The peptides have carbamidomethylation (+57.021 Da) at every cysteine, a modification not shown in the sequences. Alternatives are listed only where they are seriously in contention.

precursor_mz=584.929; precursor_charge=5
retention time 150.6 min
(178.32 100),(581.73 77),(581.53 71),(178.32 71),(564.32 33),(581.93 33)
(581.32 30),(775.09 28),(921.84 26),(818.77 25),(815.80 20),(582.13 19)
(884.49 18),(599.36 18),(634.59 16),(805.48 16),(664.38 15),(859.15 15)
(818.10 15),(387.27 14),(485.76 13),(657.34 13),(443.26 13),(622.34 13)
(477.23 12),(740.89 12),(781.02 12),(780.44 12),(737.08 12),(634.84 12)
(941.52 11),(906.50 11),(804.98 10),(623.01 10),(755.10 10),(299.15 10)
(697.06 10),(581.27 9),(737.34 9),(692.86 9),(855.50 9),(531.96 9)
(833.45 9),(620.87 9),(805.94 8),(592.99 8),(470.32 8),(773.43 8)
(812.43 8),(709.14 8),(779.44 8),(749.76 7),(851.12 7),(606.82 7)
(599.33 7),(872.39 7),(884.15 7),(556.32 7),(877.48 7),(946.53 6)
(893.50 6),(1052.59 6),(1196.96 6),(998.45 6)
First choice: ASATESLRHEITALLSLATPKDEVVLR
Confidence: very high, 99%
Mods: none
Molecular formula: C127H218N36O42
Intensity explained: 60%
Cleavages seen: 16 of 26
Neutral mass: 2919.609 Da
Order not fixed by the main ion series: A1-E5, S6-R8, E10-I11, T19-D22
Annotation:
581.73 p-NH3(5+) 13C
581.53 p-NH3(5+)
564.32 y(10)(2+)
581.93 p-NH3(5+) 13C2
581.32 p-H2O(5+)
775.09 c(22)(3+)
921.84 c(26)(3+)
815.80 z(22)(3+)
582.13 p-NH3(5+) 13C3
884.49 c(25)(3+) 13C
599.36 z(5)
805.48 z(15)(2+) 13C
664.38 y(12)(2+)
818.10 c(23)(3+)
387.27 y(3)
485.76 c(9)(2+)
657.34 c(12)(2+)
443.26 y(12)(3+)
622.34 b(18)(3+)
477.23 c(5)
740.89 b(14)(2+)
941.52 c(18)(2+)
804.98 z(15)(2+)
697.06 z(19)(3+)
692.86 c(13)(2+)
855.50 z(16)(2+)
531.96 b(15)(3+)
833.45 c(8)
620.87 y(11)(2+)
805.94 c(15)(2+)
470.32 z(4)
812.43 b(23)(3+)
851.12 c(24)(3+)
606.82 c(11)(2+)
884.15 c(25)(3+)
556.32 z(10)(2+)

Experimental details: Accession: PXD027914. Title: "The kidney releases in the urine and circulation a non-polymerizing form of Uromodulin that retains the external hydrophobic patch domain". Digestion protease: trypsin. Fragmentation method: EThcD.